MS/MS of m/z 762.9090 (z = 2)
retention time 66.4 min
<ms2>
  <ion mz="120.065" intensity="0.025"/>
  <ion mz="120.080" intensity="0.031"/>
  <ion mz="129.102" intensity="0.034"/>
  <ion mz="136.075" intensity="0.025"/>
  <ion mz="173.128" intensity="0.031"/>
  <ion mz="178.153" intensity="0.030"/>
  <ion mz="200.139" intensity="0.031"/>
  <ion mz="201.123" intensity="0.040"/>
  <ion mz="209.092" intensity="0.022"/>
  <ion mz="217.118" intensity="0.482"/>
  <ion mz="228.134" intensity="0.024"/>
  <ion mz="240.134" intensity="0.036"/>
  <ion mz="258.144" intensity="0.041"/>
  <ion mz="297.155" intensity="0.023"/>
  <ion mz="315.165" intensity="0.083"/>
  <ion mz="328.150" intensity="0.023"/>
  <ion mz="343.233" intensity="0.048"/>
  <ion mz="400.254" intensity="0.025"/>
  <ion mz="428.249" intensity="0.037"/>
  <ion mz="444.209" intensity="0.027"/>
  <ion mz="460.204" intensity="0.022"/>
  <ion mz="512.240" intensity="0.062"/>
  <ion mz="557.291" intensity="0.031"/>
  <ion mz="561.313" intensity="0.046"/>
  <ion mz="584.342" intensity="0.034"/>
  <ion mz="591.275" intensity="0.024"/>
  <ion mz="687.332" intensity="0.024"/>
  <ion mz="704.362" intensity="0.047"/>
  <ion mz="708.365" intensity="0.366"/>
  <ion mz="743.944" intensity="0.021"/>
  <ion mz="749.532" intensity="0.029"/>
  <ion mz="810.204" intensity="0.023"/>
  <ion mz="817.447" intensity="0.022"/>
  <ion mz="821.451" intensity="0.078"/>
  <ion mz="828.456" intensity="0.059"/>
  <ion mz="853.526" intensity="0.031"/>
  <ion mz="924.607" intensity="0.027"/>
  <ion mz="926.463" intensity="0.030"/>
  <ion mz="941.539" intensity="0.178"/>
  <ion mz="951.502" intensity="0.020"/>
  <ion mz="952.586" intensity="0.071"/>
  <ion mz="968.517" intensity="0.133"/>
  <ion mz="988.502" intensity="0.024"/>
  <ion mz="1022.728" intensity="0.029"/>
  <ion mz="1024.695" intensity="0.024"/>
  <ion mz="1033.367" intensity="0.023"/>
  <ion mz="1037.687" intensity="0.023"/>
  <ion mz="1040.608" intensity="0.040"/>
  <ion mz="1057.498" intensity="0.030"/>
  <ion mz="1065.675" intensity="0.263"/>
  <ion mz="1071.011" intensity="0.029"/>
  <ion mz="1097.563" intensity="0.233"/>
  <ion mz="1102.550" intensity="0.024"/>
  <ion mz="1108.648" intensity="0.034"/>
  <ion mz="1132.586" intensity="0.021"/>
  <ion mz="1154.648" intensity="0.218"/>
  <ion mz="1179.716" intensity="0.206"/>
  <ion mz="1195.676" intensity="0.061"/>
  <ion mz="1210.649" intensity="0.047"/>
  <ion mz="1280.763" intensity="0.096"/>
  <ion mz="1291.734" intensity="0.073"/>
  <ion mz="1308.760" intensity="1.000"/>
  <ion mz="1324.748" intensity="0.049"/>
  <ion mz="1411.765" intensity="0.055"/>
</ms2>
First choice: ISNLEFIPVHNLE, near certain, 99%
PTMs: none
Theoretical neutral mass: 1523.7984 Da
Matched intensity: 28%
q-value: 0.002
Source protein: CD180 antigen (CD180, F1MFI2)
Position in protein: 137-149
Neutral mass: 1523.803 Da
Annotated peaks:
mz,ion
708.37,y6
1097.56,y9
968.52,y8
315.17,b3
821.45,y7
512.24,y4
1210.65,y10
704.36,b6
561.31,int(PVHNL)
201.12,b2
428.25,b4
557.29,b5
173.13,a2
120.08,imm. F
444.21,int(SNLE)
400.25,a4
687.33,b6-NH3
297.16,b3-H2O
817.45,b7
951.50,y8-NH3
Looks chimeric with: ISGLNVLRVINEPT (2+), giving y1 120.07, y2 217.12, b3 258.14, y4 460.20, b6 584.34, y7 828.46, b8 853.53, y8 941.54, b9 952.59, y9 1040.61, b10 1065.68, y10 1154.65, b11 1179.72, b12 1308.76, y12 1324.75

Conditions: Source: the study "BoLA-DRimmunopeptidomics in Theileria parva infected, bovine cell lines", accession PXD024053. The sample was obtained from Bos taurus. The samples were not digested with a protease.